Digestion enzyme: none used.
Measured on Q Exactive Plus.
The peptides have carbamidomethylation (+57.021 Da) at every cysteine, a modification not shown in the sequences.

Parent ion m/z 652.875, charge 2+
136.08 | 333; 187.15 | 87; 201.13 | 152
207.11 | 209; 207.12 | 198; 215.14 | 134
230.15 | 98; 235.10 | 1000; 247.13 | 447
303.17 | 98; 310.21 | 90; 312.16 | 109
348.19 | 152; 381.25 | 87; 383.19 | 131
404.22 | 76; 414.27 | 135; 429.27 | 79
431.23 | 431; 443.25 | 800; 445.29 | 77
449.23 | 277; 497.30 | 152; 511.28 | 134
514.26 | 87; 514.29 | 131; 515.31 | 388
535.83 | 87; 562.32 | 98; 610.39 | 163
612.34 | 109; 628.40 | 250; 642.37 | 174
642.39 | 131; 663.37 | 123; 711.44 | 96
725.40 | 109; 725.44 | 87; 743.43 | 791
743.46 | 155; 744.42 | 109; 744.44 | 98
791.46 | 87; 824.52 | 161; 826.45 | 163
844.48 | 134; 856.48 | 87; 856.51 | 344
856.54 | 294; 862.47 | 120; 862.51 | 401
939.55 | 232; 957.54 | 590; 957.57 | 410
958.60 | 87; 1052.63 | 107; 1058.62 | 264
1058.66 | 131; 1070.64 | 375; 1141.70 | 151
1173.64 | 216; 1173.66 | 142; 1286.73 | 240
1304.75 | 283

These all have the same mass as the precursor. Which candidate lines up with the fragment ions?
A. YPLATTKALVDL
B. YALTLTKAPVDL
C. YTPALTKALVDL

B, which is YALTLTKAPVDL. b and y ions matched to peaks: 4 for A, 19 for B and 4 for C.

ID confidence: 99%
Labelled peaks: {"136.08": "imm. Y", "215.14": "LT internal", "235.10": "b2", "247.13": "y2", "312.16": "PVD internal", "348.19": "b3", "383.19": "APVD internal", "414.27": "LTKA internal", "431.23": "b4-18", "443.25": "y4", "449.23": "b4", "514.29": "y5", "535.83": "y10^2", "562.32": "b5", "642.37": "y6", "663.37": "b6", "743.43": "y7", "791.46": "b7", "844.48": "b8-18", "856.51": "y8", "862.51": "b8", "939.55": "y9-18", "957.57": "y9", "1052.63": "y10-18", "1058.62": "b10", "1070.64": "y10", "1141.70": "y11", "1173.66": "b11"}